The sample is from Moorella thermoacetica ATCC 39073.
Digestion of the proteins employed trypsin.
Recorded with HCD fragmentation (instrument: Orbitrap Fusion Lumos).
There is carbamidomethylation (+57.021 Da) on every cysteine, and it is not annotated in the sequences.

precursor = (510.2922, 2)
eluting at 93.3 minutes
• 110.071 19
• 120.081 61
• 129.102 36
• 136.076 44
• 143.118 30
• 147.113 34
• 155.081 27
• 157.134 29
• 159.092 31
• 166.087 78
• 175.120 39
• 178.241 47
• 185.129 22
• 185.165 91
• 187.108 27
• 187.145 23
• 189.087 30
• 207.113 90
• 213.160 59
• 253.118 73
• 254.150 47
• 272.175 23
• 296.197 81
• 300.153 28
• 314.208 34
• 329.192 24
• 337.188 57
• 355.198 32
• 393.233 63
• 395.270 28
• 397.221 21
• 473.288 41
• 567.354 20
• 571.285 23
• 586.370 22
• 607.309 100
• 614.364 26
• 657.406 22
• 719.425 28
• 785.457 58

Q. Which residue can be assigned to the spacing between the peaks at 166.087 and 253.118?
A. That is a gap of 87.031, so it matches serine (S) (residue mass 87.032).

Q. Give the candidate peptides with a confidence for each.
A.
1. IVTVPGVTSF - 99%

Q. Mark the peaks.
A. {"120.081": "Imm-F", "166.087": "y1", "185.165": "a2", "213.160": "b2", "253.118": "y2", "254.150": "int. VPG", "296.197": "b3-H2O", "314.208": "b3", "355.198": "int. TVPG", "395.270": "b4-H2O", "567.354": "b6", "607.309": "y6"}

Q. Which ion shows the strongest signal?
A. What appears at m/z 607.309 is y6, namely the last 6 residues (PGVTSF), charge 1+.

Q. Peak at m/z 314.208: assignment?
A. Ion b3 is the peak at m/z 314.208: the first 3 residues (IVT), charge 1+.